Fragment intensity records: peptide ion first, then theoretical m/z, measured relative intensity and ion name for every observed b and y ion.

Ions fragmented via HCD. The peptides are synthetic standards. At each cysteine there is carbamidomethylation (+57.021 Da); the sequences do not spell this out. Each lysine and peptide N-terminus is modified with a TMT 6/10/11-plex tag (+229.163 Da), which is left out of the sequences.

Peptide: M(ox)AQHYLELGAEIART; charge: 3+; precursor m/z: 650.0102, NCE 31
276.167 2 y2
347.204 4 y3
357.184 100 b4^2+
377.206 2 b1
438.715 70 b5^2+
448.243 3 b2
460.288 9 y4
495.257 30 b6^2+
559.779 54 b7^2+
576.301 22 b3
589.330 9 y5
616.321 13 b8^2+
644.831 6 b9^2+
660.367 10 y6
680.350 2 b10^2+
686.865 2 y12^2+
713.360 18 b4
717.389 48 y7
744.871 2 b11^2+
830.473 26 y8
876.424 1 b5
959.516 27 y9
1072.600 23 y10
1235.663 6 y11

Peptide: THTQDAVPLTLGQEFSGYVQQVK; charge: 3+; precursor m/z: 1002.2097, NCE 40
331.218 12 b1
349.195 4 b4^2+
376.276 100 y1
406.709 56 b5^2+
442.227 50 b6^2+
468.277 15 b2
475.344 36 y2
491.761 13 b7^2+
540.288 4 b8^2+
569.324 15 b3
603.403 23 y3
697.383 10 b4
731.461 27 y4
812.410 76 b5
830.530 15 y5
856.464 6 y13^2+
883.447 90 b6
982.516 92 b7
993.593 7 y6
1050.615 12 y7
1079.568 3 b8
1137.646 11 y8
1192.652 7 b9
1284.715 10 y9
1413.758 5 y10

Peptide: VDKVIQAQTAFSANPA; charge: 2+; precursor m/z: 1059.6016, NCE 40
187.108 100 y2
301.151 12 y3
329.239 14 b1
372.188 1 y4
444.266 46 b2
670.919 91 b8^2+
721.443 54 b9^2+
756.961 27 b10^2+
801.523 30 b3
830.495 6 b11^2+
874.011 2 b12^2+
900.592 30 b4
1013.676 19 b5
1141.734 20 b6
1212.772 11 b7
1340.830 6 b8
1441.878 2 b9
1512.915 2 b10